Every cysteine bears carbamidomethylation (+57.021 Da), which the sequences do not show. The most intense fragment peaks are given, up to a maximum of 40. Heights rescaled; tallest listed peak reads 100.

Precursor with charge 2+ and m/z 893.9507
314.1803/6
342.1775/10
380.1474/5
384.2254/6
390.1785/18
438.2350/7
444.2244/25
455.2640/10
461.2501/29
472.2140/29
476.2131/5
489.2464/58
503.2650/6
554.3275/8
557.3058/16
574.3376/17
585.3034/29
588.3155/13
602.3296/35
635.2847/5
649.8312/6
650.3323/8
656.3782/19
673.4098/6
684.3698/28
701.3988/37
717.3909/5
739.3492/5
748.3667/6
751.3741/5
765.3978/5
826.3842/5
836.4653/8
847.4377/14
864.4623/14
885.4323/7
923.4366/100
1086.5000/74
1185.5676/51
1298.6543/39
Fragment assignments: 739.3492 y6, 826.3842 y7 +S, 923.4366 y8 +P, 1086.5000 y9 +Y, 1185.5676 y10 +V, 1298.6543 y11 +I, 649.8312 y11++, 390.1785 b4, 489.2464 b5 +V, 602.3296 b6 +I, 701.3988 b7 +V, 864.4623 b8 +Y, 585.3034 b6-NH3, 684.3698 b7-NH3, 847.4377 b8-NH3, 461.2501 a5, 574.3376 a6, 836.4653 a8, 885.4323 p-NH3++, 342.1775 internal-AGNV, 384.2254 internal-GNVI, 650.3323 y11++ isotope
Proposed peptide: FAGNVIVYPSGTWYGR
Estimated confidence: 90%
PTMs: none | Molecular formula: C85H119N21O22 | Intensity explained: 77% | Precursor neutral mass: 1785.887 Da | Order not shown by the fragments: F1-N4, G11-R16

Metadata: Source organism: Adineta vaga. The protease used was trypsin. Instrument used: timsTOF Pro.